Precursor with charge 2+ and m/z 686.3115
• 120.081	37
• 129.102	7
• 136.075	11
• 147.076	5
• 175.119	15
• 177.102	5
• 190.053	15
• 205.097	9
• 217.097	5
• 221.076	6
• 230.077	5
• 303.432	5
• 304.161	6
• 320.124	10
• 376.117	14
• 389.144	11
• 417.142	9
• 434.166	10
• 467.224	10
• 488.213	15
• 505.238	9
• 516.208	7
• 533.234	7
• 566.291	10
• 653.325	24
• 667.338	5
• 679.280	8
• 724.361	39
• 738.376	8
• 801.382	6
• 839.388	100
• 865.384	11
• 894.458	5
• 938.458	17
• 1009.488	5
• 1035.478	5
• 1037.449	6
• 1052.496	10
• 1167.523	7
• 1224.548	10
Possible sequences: {"FGDNVDASVYER": "99%"}
Formula: C59H86N16O22 | Monoisotopic mass: 1370.6103 Da | Mass error: -1.3 ppm | Intensity explained: 73% | Cleavages seen: 11 of 11 | Observed mass: 1370.608 Da
Fragment ions:
imm(F)	120.081
imm(Y)	136.075
y1	175.119
a2	177.102
b2	205.097
internal DN	230.077
y2	304.161
b3	320.124
b4-NH3	417.142
b4	434.166
y3	467.224
a5	505.238
b5-NH3	516.208
b5	533.234
y4	566.291
y5	653.325
y6	724.361
y7	839.388
y8	938.458
y9-NH3	1035.478
y9	1052.496
y10	1167.523
y11	1224.548

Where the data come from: The peptides come from proteins digested with trypsin. Fragmented using HCD.